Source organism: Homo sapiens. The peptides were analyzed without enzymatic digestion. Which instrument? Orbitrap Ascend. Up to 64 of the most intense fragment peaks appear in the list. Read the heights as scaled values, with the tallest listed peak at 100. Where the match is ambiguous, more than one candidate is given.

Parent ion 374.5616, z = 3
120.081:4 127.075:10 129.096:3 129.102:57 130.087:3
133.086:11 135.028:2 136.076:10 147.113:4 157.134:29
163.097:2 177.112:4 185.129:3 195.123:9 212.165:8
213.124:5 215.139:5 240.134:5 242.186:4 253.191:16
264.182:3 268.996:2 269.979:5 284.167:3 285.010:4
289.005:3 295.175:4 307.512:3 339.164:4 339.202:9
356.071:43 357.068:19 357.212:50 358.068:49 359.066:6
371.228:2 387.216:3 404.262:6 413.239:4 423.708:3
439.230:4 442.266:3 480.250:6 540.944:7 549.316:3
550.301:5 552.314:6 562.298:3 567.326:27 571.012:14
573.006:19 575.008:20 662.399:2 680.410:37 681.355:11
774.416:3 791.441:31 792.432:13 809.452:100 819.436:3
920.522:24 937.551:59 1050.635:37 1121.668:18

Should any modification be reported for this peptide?
Modifications to report: none.

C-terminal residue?
Lysine (K)

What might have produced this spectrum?
1. ALKELYRTK (secure, 99%)

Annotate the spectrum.
129.102 y(1)-H2O, 130.087 y(1)-NH3, 136.076 imm Y, 147.113 y(1), 157.134 a(2), 185.129 b(2), 213.124 b(4)-NH3(2+), 242.186 int. LK, 284.167 y(4)(2+), 371.228 int. LKE, 404.262 y(3), 442.266 b(4), 549.316 y(4)-H2O, 550.301 y(4)-NH3, 562.298 int. ELYR, 567.326 y(4), 662.399 y(5)-H2O, 680.410 y(5), 791.441 y(6)-H2O, 792.432 y(6)-NH3, 809.452 y(6), 920.522 y(7)-NH3, 937.551 y(7), 1050.635 y(8), 1121.668 precursor

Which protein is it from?
EH domain-containing protein 2 (EHD2, Q9NZN4), residues 24 to 32.

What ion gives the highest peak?
The signal at m/z 809.452 is annotated y(6): the last 6 residues (ELYRTK), charge 1+.